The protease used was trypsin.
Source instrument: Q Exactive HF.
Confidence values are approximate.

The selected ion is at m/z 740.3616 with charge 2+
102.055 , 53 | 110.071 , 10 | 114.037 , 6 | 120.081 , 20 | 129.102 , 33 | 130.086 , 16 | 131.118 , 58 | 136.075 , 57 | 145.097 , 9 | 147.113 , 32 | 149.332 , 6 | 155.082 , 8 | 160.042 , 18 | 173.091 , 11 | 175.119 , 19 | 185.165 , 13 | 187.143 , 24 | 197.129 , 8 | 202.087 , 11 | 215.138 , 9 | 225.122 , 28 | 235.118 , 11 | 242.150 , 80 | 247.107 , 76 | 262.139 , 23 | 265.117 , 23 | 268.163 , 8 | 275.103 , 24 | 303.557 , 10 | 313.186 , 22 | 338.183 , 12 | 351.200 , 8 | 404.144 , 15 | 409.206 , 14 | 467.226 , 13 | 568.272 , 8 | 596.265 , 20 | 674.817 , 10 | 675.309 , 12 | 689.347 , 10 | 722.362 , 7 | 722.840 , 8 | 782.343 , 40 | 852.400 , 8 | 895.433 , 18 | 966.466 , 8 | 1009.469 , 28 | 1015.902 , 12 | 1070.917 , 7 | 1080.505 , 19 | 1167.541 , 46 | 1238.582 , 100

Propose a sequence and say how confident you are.
1. LQASANLWEEYR, probability 0.99

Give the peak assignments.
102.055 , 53 imm(E) | 110.071 , 10 ? | 114.037 , 6 ? | 120.081 , 20 ? | 129.102 , 33 ? | 130.086 , 16 ? | 131.118 , 58 ? | 136.075 , 57 imm(Y) | 145.097 , 9 ? | 147.113 , 32 ? | 149.332 , 6 ? | 155.082 , 8 ? | 160.042 , 18 ? | 173.091 , 11 ? | 175.119 , 19 y1 | 185.165 , 13 ? | 187.143 , 24 ? | 197.129 , 8 ? | 202.087 , 11 ? | 215.138 , 9 ? | 225.122 , 28 b2-17 | 235.118 , 11 ? | 242.150 , 80 b2 | 247.107 , 76 ? | 262.139 , 23 ? | 265.117 , 23 ? | 268.163 , 8 ? | 275.103 , 24 ? | 303.557 , 10 ? | 313.186 , 22 b3 | 338.183 , 12 y2 | 351.200 , 8 ? | 404.144 , 15 ? | 409.206 , 14 ? | 467.226 , 13 y3 | 568.272 , 8 b6-17 | 596.265 , 20 y4 | 674.817 , 10 y11-18^2 | 675.309 , 12 y11-17^2 | 689.347 , 10 ? | 722.362 , 7 ? | 722.840 , 8 ? | 782.343 , 40 y5 | 852.400 , 8 ? | 895.433 , 18 y6 | 966.466 , 8 ? | 1009.469 , 28 y7 | 1015.902 , 12 ? | 1070.917 , 7 ? | 1080.505 , 19 y8 | 1167.541 , 46 y9 | 1238.582 , 100 y10

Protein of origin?
EPM2A interacting protein 1 (EPM2AIP1, A0AAA9T2N9), residues 511 to 522.

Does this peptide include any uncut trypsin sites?
None.